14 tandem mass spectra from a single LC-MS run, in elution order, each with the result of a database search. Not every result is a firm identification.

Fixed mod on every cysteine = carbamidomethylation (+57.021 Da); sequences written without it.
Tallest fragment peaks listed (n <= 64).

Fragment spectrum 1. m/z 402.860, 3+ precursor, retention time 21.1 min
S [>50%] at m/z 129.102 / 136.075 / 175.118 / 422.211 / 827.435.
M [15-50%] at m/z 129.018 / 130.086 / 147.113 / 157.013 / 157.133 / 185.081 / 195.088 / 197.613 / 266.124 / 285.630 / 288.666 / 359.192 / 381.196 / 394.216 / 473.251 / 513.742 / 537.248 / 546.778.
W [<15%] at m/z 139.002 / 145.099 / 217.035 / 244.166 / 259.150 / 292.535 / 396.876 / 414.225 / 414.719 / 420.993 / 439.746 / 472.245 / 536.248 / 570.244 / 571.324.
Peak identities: none made
Peptide: no peptide assigned

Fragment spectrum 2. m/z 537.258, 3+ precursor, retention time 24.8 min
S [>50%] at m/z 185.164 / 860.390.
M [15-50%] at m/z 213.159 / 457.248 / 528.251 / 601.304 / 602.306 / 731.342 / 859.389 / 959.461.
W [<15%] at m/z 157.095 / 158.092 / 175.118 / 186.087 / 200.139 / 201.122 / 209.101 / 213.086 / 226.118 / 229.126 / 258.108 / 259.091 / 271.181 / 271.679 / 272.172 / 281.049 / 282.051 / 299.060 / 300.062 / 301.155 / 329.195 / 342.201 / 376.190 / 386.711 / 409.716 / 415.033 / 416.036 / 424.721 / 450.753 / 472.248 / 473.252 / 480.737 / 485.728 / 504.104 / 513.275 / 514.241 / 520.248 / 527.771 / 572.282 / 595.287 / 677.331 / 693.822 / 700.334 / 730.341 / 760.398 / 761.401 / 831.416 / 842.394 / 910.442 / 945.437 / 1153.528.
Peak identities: 158.092 [y1-NH3]; 175.118 [y1]; 229.126 [y5++]; 258.108 [b3]; 457.248 [y5]; 513.275 [b5]; 572.282 [y6]; 700.334 [y8]; 910.442 [b9]; 1153.528 [b12]
Peptide: AGEVRPNGEGADPGAGR 65%
Probable co-eluting peptide: IVEEPQSNR, charge 2, m/z 536.27; its peaks: 213.159 [b2]; 342.201 [b3]; 376.190 [y3]; 601.304 [y5]; 730.341 [y6]; 859.389 [y7]

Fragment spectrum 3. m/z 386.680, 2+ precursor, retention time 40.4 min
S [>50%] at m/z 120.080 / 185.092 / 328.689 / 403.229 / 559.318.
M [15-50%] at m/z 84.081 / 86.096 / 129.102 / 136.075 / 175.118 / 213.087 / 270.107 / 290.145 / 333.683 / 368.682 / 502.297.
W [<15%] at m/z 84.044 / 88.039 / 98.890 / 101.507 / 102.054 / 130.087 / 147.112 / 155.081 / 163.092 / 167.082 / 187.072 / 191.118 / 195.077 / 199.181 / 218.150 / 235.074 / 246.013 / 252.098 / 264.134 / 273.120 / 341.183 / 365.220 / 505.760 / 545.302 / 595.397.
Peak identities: none made
Peptide: unassigned

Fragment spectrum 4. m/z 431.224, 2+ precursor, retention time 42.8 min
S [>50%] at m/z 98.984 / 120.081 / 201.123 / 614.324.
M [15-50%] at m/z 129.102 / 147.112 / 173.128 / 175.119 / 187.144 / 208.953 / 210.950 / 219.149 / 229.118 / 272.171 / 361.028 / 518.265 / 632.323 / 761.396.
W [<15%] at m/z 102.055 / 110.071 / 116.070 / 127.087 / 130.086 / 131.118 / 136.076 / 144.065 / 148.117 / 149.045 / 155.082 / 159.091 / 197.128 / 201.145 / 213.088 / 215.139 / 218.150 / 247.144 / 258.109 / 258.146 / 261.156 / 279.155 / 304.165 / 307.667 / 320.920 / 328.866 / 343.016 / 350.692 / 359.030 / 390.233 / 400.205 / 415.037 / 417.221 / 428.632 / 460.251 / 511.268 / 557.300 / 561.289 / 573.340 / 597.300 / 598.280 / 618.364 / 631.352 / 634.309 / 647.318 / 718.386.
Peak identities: 116.070 [a1]; 144.065 [b1]; 175.119 [y1]; 213.088 [b2-H2O]; 307.667 [y5-NH3++]; 350.692 [y6-H2O++]; 417.221 [y3]; 518.265 [y4]; 614.324 [y5-NH3]; 631.352 [y5]; 718.386 [y6]
Peptide: [+42.0106]-TSLTQNR 85%

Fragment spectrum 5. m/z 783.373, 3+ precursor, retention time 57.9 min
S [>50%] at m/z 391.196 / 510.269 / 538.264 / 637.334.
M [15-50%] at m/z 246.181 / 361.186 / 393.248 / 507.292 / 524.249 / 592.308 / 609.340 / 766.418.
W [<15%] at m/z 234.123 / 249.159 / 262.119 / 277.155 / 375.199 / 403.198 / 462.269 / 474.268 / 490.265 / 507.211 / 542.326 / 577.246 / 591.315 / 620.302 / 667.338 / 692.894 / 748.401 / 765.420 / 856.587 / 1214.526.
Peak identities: none made
Peptide: no reliable match

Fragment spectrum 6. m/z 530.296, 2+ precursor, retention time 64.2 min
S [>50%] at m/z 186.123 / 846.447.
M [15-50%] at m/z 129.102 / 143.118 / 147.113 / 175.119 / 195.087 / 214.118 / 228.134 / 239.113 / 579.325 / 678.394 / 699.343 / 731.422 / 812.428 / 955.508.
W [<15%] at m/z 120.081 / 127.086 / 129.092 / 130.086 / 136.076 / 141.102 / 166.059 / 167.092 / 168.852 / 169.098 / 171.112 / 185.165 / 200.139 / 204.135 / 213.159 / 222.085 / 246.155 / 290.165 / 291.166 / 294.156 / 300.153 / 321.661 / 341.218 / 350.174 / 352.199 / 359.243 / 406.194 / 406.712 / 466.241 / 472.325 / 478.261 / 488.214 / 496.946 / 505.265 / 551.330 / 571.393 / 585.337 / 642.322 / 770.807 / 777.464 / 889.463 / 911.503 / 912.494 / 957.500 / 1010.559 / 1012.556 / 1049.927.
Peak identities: none made
Peptide: no peptide assigned

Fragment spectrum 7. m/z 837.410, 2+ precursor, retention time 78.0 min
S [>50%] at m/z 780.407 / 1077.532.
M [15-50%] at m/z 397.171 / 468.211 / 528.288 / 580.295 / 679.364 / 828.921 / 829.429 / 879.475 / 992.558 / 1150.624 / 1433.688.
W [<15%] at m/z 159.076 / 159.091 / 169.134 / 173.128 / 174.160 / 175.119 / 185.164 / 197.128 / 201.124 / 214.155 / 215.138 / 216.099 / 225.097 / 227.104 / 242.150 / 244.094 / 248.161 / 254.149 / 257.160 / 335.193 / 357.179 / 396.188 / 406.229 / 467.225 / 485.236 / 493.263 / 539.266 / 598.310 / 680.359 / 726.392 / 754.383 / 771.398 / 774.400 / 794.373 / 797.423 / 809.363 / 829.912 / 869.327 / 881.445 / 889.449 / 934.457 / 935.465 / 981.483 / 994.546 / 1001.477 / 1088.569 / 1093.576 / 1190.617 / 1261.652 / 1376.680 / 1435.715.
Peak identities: none made
Peptide: unidentified

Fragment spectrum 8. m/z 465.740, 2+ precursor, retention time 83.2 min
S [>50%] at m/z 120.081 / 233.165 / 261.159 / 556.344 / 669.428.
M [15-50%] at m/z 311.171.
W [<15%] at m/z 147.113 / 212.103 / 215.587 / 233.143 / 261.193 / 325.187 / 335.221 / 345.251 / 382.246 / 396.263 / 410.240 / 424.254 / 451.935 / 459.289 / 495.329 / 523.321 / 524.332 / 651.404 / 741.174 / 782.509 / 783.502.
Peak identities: none made
Peptide: no confident match

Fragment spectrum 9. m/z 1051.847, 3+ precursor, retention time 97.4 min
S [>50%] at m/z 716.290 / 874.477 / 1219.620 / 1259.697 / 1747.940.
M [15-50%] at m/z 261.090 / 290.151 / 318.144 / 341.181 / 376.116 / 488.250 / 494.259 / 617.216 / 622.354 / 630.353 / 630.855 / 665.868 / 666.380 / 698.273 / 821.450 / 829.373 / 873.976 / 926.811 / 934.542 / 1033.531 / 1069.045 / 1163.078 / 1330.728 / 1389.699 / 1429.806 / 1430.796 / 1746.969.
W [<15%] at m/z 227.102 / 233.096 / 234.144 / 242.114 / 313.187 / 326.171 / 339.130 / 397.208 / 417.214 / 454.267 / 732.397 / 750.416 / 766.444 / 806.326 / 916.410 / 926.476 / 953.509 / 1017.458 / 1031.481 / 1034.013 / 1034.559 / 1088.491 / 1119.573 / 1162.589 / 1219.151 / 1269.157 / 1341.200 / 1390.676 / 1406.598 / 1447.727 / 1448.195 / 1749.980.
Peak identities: none made
Peptide: no reliable match

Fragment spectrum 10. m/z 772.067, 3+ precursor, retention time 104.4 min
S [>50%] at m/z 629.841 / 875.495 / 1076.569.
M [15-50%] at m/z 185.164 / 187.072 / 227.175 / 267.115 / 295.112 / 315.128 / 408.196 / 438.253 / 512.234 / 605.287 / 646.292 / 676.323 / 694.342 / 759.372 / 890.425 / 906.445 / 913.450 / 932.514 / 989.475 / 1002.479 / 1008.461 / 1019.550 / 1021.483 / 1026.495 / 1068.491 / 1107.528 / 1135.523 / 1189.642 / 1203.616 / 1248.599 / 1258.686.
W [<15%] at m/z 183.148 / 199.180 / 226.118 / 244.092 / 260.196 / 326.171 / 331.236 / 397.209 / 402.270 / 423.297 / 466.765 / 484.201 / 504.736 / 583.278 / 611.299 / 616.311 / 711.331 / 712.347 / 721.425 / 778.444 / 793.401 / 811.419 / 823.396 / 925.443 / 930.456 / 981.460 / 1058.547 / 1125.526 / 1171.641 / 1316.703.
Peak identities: none made
Peptide: unknown

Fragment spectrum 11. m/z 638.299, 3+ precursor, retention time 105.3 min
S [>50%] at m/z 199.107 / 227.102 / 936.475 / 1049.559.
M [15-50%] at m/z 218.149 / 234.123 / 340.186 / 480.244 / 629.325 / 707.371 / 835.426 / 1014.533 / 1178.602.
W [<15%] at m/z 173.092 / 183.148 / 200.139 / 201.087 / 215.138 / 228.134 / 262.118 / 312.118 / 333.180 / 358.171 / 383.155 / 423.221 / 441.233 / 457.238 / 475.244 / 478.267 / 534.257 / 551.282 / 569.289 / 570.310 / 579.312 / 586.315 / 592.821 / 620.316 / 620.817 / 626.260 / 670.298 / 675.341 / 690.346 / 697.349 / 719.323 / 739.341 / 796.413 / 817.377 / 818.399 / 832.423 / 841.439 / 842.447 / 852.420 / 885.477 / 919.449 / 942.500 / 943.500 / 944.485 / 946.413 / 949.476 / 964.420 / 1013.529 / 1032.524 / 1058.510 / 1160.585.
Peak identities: none made
Peptide: unidentified

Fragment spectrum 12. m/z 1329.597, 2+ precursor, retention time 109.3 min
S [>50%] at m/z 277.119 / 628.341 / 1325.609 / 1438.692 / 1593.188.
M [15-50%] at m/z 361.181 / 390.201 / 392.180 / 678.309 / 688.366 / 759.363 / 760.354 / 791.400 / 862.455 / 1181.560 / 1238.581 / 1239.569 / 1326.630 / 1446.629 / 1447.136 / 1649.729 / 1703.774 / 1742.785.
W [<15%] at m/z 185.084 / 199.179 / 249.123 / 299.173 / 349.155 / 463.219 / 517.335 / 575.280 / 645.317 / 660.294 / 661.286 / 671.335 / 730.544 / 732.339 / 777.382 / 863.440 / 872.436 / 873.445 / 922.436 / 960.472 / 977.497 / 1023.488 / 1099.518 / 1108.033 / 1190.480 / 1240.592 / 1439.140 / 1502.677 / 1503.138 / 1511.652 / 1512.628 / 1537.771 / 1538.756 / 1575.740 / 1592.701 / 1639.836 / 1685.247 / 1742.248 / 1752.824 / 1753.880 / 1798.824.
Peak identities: none made
Peptide: unidentified

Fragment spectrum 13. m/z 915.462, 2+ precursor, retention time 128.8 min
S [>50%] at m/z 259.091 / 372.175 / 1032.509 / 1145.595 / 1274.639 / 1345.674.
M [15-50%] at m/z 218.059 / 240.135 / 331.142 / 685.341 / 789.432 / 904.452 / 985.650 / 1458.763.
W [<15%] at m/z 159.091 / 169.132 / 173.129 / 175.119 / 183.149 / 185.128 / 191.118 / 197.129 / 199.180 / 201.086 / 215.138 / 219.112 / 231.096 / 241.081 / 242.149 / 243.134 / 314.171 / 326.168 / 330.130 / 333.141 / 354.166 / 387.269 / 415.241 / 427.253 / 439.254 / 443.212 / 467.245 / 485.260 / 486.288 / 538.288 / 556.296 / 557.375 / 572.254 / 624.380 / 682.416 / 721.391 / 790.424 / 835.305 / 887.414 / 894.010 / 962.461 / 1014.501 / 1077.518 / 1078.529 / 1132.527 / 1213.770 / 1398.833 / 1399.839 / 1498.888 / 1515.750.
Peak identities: none made
Peptide: unknown

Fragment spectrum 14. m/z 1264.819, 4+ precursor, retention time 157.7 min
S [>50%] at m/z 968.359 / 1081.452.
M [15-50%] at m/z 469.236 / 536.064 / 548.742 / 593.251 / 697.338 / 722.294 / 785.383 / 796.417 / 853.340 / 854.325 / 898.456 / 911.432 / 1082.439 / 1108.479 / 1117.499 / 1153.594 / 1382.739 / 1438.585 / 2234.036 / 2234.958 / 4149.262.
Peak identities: none made
Peptide: unknown

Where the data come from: The sample under study is from Cricetulus griseus. The protein sample was treated with trypsin for digestion. The fragmentation method was HCD, and the measurements were made on Orbitrap Eclipse.